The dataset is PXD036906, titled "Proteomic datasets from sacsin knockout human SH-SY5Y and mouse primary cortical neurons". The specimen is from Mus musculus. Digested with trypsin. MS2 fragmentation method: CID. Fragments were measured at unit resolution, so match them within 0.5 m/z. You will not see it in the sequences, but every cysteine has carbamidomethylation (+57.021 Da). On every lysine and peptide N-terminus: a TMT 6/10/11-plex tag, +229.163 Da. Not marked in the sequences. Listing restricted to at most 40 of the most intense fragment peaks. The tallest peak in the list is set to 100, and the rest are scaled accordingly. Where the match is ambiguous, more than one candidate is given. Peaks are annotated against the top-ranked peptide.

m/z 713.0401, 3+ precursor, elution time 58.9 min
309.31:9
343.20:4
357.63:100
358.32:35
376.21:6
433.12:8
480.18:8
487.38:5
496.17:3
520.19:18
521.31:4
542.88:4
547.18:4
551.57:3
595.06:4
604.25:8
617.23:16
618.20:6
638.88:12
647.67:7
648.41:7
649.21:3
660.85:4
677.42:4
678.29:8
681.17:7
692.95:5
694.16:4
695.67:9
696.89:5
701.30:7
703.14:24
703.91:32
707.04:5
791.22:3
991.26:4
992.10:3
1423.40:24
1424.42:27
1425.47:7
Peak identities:
376.21: y1
433.12: y2
520.19: y3
617.23: y4
309.31: y4²⁺
357.63: y5²⁺
343.20: b1
991.26: b7
496.17: b7²⁺
547.18: b8²⁺
604.25: b9²⁺
1423.40: b11
703.14: b11-H2O²⁺
638.88: b10-H2O²⁺ or y10-NH3²⁺
707.04: parent-H2O³⁺
521.31: y3 13C
618.20: y4 13C
Sequence: LPSETSFTDSEPPSGK 99%
PTMs: only the fixed ones; Chemical formula: C88[13C]8H151N19[15N]2O33; Calculated mass: 2136.0992 Da; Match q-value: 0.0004; Organism: Mus musculus; Precursor neutral mass: 2136.098 Da; Residues the ladder does not order: P2-F7, S10-E11